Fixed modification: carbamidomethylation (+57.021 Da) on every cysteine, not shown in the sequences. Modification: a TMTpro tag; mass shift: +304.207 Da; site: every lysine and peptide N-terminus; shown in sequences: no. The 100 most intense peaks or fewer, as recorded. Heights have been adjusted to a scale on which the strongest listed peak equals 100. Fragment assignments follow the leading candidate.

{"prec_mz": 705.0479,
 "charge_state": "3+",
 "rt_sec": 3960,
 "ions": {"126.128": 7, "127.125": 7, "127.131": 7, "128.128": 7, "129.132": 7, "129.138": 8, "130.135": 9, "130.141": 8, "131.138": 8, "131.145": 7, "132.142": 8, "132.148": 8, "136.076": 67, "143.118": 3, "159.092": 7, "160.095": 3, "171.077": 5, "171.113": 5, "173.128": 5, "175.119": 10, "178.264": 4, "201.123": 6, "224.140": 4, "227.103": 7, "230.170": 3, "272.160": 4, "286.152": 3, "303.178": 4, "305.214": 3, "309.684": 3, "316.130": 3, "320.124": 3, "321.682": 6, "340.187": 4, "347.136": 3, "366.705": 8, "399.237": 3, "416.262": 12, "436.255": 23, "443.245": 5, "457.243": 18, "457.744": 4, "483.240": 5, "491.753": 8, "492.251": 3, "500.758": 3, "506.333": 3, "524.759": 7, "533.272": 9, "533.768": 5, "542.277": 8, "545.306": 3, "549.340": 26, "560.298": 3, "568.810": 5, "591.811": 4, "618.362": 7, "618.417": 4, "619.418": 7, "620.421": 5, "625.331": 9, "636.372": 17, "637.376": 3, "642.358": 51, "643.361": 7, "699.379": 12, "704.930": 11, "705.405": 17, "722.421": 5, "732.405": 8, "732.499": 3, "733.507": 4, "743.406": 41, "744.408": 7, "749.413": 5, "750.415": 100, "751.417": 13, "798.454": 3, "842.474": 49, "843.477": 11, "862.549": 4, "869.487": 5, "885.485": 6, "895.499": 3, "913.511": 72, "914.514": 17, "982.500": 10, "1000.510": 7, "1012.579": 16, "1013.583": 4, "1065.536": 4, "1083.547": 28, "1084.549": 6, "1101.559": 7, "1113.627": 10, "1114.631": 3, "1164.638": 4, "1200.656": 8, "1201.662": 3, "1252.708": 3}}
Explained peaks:
m/z 175.119: y1 +R
m/z 303.178: y2 +Q
m/z 416.262: y3 +I
m/z 545.306: y4 +E
m/z 642.358: y5 +P
m/z 321.682: y5 2+
m/z 743.406: y6 +T
m/z 842.474: y7 +V
m/z 913.511: y8 +A
m/z 1012.579: y9 +V
m/z 1113.627: y10 +T
m/z 1200.656: y11 +S
m/z 436.255: b1 +M
m/z 549.340: b2 +L
m/z 636.372: b3 +S
m/z 750.415: b4 +N
m/z 1000.510: b6 +YS
m/z 1101.559: b7 +T
m/z 286.152: y2-NH3
m/z 399.237: y3-NH3
m/z 625.331: y5-NH3
m/z 895.499: y8-H2O
m/z 618.362: b3-H2O
m/z 732.405: b4-H2O
m/z 982.500: b6-H2O
m/z 1083.547: b7-H2O
m/z 722.421: a4
m/z 699.379: precursor-NH3 3+
m/z 143.118: int(VA-CO)
m/z 171.113: int(VA)
m/z 173.128: int(LS-CO)
m/z 201.123: int(LS)
m/z 227.103: int(PE)
m/z 272.160: int(TVA)
m/z 340.187: int(PEI)
m/z 136.076: imm Y
m/z 305.214: tag ion
m/z 126.128: tag reporter
m/z 127.125: tag reporter
m/z 127.131: tag reporter
m/z 128.128: tag reporter
m/z 129.132: tag reporter
m/z 129.138: tag reporter
m/z 130.135: tag reporter
m/z 130.141: tag reporter
m/z 131.138: tag reporter
m/z 131.145: tag reporter
m/z 132.142: tag reporter
m/z 132.148: tag reporter
m/z 637.376: b3 13C
m/z 643.361: y5 13C
m/z 744.408: y6 13C
m/z 751.417: b4 13C
m/z 843.477: y7 13C
m/z 914.514: y8 13C
m/z 1013.583: y9 13C
m/z 1084.549: b7-H2O 13C
m/z 1114.631: y10 13C
m/z 1201.662: y11 13C
Sequences that fit:
1. MLSNYSTVAVTPEIQR	very high
Modified residues: only the fixed ones; Formula: C86[13C]7H154N22[15N]2O29S; Precursor error: +0.4 ppm; Matched intensity: 79%; Backbone bonds with an ion: 15 of 15; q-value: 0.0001; Neutral mass: 2112.122 Da

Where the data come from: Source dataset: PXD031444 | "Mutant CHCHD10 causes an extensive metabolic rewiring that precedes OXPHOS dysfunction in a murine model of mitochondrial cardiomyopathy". The origin of the sample is Mus musculus. Heart tissue was minced, homogenized and lysed in 9 M urea, 50 mM Tris pH 8 with phosphatase and protease inhibitors. LC-MS/MS was run on an Orbitrap Fusion Lumos. Sample conditions: material: heart. Proteins were cut into peptides with trypsin. Run on Orbitrap Fusion Lumos, fragmented with HCD.